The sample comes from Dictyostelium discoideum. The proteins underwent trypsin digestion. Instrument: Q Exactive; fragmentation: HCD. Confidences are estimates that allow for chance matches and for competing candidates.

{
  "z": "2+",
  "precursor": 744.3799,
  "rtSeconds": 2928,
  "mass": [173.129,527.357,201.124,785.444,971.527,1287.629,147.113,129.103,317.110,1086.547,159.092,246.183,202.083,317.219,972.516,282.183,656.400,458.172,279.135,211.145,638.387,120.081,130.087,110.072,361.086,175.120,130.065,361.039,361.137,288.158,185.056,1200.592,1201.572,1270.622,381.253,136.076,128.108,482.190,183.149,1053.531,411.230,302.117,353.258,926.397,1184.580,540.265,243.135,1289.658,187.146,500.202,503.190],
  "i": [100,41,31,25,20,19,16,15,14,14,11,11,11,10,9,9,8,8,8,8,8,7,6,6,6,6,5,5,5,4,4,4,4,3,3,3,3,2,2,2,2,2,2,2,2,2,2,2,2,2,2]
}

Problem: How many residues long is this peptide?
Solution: Residues: 13.

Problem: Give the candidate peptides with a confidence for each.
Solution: SISNDWEEPLAVK [high, 99%]

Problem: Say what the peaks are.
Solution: 147.113 [y1], 246.183 [y2], 317.219 [y3], 527.357 [y5], 656.400 [y6], 785.444 [y7], 971.527 [y8], 1086.547 [y9], 1200.592 [y10], 1287.629 [y11], 201.124 [b2], 288.158 [b3], 129.103 [y1-H2O], 130.087 [y1-NH3], 638.387 [y6-H2O], 500.202 [b5-NH3], 173.129 [a2], 183.149 [internal PL-CO], 202.083 [internal SN], 211.145 [internal PL], 282.183 [internal PLA], 302.117 [internal DW], 317.110 [internal SND], 381.253 [internal PLAV], 503.190 [internal SNDW], 159.092 [imm W]

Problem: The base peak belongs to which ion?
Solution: Peak m/z 173.129 -> a2: the first 2 residues (SI), charge 1+, minus CO.

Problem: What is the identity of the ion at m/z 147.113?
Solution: m/z 147.113, ion y1, the last residue (K), charge 1+.

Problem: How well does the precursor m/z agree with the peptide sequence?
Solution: Calc. m/z 744.3725, error +10.0 ppm.